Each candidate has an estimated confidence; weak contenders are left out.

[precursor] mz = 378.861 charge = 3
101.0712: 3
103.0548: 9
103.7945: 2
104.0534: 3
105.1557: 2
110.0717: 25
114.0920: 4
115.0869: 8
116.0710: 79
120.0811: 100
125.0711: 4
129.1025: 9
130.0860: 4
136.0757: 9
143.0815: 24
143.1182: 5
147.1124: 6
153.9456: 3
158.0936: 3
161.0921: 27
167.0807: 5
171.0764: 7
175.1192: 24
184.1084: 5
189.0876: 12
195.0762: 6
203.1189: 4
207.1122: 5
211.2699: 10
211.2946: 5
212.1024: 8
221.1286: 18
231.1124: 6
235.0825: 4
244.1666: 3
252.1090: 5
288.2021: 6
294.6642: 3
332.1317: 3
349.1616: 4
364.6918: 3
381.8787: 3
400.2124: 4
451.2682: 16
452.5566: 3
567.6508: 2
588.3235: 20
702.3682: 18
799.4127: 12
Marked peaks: y1 175.1192; y2 288.2021; y3 451.2682; y4 588.3235; y4++ 294.6642; y5 702.3682; y6 799.4127; y6++ 400.2124; b2 189.0876; y1-NH3 158.0936; b2-H2O 171.0764; a2 161.0921; internal-PN-CO 184.1084; internal-PN 212.1024; internal-NH 252.1090; internal-PNH 349.1616; Imm-H 110.0717; Imm-F 120.0811; Imm-Y 136.0757
Best hit: STFPNHYIR, 0.99
PTMs: none | Share of listed intensity explained: 56% | Cleavages seen: 7 of 8 | Neutral mass: 1133.561 Da | Stretches of unproven order: S1-T2

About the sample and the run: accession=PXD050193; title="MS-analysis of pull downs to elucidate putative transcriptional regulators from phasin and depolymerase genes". The biological source of the sample is Cupriavidus necator H16. The sample was digested using trypsin. Analysis was carried out on Q Exactive HF. Charge deconvolution was applied to those fragments whose charge was readable.